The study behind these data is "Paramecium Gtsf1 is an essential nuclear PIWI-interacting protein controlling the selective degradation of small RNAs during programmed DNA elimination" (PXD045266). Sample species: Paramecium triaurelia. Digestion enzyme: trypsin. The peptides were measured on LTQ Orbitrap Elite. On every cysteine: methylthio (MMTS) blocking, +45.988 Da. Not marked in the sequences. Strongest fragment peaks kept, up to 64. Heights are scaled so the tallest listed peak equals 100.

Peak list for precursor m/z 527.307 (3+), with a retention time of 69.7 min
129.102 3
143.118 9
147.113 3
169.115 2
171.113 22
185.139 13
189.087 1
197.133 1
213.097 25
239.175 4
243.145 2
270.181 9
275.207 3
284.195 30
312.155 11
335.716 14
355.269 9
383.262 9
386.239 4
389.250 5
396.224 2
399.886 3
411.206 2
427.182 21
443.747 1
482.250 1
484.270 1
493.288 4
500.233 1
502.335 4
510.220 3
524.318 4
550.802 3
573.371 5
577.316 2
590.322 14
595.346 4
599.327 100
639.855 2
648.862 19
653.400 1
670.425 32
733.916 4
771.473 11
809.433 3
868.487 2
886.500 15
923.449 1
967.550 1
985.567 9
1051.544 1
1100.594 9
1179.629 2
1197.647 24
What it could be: {"LGIVPEVDTPAVNKK": "99%"}
Molecular formula: C71H122N18O22
Calculated monoisotopic mass: 1578.8981 Da
Explained intensity: 57%
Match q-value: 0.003
Order not fixed by the main ion series: E6-V12
Ions assigned:
- y1-H2O, 129.102
- a2, 143.118
- y1, 147.113
- b2, 171.113
- int. NK, 243.145
- int. GIV, 270.181
- y2, 275.207
- b3, 284.195
- a4, 355.269
- b4, 383.262
- y3, 389.250
- y10++, 550.802
- y11-H2O++, 590.322
- y11++, 599.327
- y12-H2O++, 639.855
- y12++, 648.862
- y14++, 733.916
- y10, 1100.594
- y11-H2O, 1179.629
- y11, 1197.647